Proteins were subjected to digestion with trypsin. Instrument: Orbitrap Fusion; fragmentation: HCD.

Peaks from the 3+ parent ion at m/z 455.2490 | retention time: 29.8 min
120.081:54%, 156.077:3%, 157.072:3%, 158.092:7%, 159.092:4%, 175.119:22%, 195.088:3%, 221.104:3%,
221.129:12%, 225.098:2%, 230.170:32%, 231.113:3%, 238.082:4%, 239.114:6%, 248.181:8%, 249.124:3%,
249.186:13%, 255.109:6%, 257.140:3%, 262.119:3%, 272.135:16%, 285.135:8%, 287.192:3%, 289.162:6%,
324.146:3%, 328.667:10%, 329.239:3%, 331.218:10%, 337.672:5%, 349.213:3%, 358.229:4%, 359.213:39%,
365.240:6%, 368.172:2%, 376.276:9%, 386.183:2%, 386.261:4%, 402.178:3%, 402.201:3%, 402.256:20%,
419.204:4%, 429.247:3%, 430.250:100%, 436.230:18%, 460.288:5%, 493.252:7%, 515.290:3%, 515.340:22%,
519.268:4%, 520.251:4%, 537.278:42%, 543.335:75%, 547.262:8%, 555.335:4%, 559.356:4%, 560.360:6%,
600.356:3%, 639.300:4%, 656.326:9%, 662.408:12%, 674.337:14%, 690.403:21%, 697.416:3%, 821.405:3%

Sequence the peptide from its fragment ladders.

A neutral mass of 1362.725 Da follows from the precursor at m/z 455.2490 with charge 3+.

y series, C-terminal end first, starting from the mass of water plus a proton (19.018):
y1 175.119: +156.101 = R
y2 289.162: +114.043 = N
y3 436.230: +147.068 = F
y4 537.278: +101.048 = T
y5 674.337: +137.059 = H
y6 821.405: +147.068 = F
Step from the final y ion to the whole peptide (MH+): 542.33 = residues not identified by this step

b series from the N-terminal end, starting value H+ (1.007):
b1 359.213: +358.206 = E with the terminal +229.16
b2 430.250: +71.037 = A
b3 543.335: +113.085 = L/I
b4 690.403: +147.068 = F

Matched peptide: (+229.16)-EALFHTFNR. Calculated mass: 1362.725 Da. The steps do not tell L from I, so the letters chosen there are not shown by the ladders.

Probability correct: 99%
Annotated peaks: imm. F 120.08, y1-NH3 158.09, y1 175.12, int HT-H2O 221.10, int TF-CO 221.13, tag ion 230.17, int TF-H2O 231.11, int HT 239.11, int TF 249.12, int FH-CO 257.14, int FN 262.12, y2-NH3 272.14, int FH 285.14, y2 289.16, y5-H2O^2 328.67, a1 331.22, y5^2 337.67, b1 359.21, int FHT-H2O 368.17, int FHT 386.18, y6-H2O^2 402.20, a2 402.26, y3-NH3 419.20, b2 430.25, y3 436.23, a3 515.34, y4-H2O 519.27, y4-NH3 520.25, y4 537.28, b3 543.34, y5-H2O 656.33, a4 662.41, y5 674.34, b4 690.40, y6 821.41